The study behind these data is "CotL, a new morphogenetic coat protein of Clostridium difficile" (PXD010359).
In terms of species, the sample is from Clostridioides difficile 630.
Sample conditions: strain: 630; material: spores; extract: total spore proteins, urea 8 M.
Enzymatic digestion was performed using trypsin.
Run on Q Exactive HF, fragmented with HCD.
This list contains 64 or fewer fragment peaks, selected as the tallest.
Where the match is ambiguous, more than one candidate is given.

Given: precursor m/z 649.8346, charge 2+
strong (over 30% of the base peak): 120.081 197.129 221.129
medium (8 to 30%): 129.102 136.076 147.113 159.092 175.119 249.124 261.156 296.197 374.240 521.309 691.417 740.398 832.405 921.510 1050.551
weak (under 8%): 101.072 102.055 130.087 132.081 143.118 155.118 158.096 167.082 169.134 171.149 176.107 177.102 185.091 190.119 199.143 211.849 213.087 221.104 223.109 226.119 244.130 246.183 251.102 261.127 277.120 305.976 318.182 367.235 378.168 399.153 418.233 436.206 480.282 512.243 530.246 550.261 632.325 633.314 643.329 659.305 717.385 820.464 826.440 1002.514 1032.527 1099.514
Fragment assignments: 102.055 = imm. E | 120.081 = imm. F | 129.102 = y1-H2O | 130.087 = y1-NH3 | 147.113 = y1 | 221.129 = a2 | 244.130 = y2-NH3 | 249.124 = b2 | 261.156 = y2 | 277.120 = internal FE | 318.182 = internal GLF | 374.240 = y3 | 378.168 = b3 | 521.309 = y4 | 691.417 = y6 | 820.464 = y7 | 921.510 = y8 | 1050.551 = y9
Proposed sequence: TFETEGLFLNK (high)
Formula: C60H91N13O19; Calculated monoisotopic mass: 1297.6554 Da; Matched intensity: 57%; Backbone bonds with an ion: 8 of 10; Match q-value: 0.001